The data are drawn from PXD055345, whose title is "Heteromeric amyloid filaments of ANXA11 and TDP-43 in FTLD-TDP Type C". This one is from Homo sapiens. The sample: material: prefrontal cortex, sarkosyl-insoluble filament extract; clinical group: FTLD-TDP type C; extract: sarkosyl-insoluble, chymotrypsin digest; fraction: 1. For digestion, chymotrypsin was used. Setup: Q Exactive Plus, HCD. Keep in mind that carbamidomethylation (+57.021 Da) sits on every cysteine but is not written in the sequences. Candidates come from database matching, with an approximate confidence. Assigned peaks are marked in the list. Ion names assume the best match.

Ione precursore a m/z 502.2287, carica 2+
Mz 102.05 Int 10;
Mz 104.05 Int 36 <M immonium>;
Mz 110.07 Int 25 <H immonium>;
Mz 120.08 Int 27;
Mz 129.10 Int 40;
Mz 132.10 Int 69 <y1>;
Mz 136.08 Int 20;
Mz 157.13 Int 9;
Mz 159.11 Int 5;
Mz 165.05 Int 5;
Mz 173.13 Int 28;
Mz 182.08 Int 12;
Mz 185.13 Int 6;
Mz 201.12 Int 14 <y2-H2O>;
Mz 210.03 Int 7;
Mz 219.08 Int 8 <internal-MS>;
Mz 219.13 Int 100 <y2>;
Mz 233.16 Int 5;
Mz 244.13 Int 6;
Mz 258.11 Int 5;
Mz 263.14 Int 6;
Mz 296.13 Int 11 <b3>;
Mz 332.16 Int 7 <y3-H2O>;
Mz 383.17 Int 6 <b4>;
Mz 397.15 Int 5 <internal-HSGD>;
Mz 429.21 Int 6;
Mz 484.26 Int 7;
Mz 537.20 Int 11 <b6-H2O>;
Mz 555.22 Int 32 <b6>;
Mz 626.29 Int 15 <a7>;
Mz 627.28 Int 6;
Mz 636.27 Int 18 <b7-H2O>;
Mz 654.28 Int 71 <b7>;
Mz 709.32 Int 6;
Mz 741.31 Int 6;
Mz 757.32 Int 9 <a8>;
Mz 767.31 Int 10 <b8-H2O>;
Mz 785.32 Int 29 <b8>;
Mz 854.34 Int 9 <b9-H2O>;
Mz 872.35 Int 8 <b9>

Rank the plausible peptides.
TGHSGDVMSL, very high

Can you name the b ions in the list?
b3, b4, b6, b7, b8 and b9.